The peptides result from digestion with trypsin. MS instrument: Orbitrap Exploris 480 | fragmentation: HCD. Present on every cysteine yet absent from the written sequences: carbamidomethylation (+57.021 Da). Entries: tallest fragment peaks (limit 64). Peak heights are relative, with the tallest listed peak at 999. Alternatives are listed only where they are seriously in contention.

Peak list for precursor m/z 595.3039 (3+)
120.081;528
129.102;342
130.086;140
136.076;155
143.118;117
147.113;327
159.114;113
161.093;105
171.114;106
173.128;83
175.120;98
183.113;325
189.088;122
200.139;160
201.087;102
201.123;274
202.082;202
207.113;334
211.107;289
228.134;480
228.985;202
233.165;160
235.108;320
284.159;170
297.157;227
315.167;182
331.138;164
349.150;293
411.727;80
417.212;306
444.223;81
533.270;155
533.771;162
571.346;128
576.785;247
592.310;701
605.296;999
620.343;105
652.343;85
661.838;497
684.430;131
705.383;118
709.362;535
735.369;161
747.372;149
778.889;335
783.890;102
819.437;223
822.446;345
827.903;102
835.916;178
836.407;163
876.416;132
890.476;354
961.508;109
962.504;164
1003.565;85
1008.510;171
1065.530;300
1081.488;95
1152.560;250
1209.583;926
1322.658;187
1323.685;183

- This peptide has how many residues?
  Its length is 17 residues.

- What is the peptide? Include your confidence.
  INSFIGSGGELGYRGEK - confident

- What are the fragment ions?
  {"immonium F": 120.08, "y1-H2O+": 129.10, "y1-NH3+": 130.09, "immonium Y": 136.08, "internal-IG-CO": 143.12, "y1+": 147.11, "internal-IG": 171.11, "a2+": 200.14, "internal-NS": 202.08, "internal-SF-CO": 207.11, "b2-NH3+": 211.11, "b2+": 228.13, "internal-SF": 235.11, "b3-H2O+": 297.16, "b3+": 315.17, "internal-NSF-H2O": 331.14, "internal-NSF": 349.15, "y7++": 411.73, "b4-H2O+": 444.22, "y10++": 533.27, "y10++ isotope": 533.77, "y11++": 576.79, "y12++": 605.30, "y5+": 652.34, "y13++": 661.84, "y6+": 709.36, "y14++": 735.37, "y15++": 778.89, "y7+": 822.45, "y16++": 835.92, "y9+": 1008.51, "y10+": 1065.53, "y11+": 1152.56, "y12+": 1209.58, "y13+": 1322.66}

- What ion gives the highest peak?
  m/z 605.296 is assigned as y12++, that is, the last 12 residues (GSGGELGYRGEK), charge 2+.